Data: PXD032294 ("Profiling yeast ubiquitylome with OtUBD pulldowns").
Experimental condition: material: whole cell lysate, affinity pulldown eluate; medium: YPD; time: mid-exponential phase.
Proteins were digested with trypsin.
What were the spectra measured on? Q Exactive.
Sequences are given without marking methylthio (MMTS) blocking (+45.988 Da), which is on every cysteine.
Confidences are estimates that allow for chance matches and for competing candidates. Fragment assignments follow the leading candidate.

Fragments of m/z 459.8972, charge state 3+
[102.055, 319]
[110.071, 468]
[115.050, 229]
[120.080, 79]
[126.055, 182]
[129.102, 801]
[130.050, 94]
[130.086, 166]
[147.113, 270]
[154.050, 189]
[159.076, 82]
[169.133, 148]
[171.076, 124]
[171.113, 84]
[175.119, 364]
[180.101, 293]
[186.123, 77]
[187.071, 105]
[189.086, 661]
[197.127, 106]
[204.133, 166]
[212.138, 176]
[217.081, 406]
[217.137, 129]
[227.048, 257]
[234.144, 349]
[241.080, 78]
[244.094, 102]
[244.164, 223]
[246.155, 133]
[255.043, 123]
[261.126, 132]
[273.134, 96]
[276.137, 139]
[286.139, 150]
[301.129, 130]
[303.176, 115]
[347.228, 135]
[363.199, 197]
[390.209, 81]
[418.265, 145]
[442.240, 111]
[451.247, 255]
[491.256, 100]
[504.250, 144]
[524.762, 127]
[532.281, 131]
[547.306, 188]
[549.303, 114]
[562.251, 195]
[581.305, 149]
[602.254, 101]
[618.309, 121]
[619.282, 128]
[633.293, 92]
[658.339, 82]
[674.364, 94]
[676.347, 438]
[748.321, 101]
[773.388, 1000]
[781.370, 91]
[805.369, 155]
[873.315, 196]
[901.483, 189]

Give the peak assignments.
y1 (175.119); y3 (363.199); y4 (491.256); y7 (773.388); y8 (901.483); y8^2 (451.247); y9^2 (524.762); y10^2 (581.305); b2 (217.081); y5-17^2 (273.134); y8-18^2 (442.240); y10-64^2 (549.303); a2 (189.086); Imm-E (102.055)

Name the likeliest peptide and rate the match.
* SELM(ox)KPNAQSTR (prob. 99%)

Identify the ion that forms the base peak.
m/z 773.388: y7, the last 7 residues (PNAQSTR), charge 1+.

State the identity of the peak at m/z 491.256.
For m/z 491.256, the assignment is y4: the last 4 residues (QSTR), charge 1+.

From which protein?
SED5-binding protein 3 (SFB3, P38810), residues 702 to 713.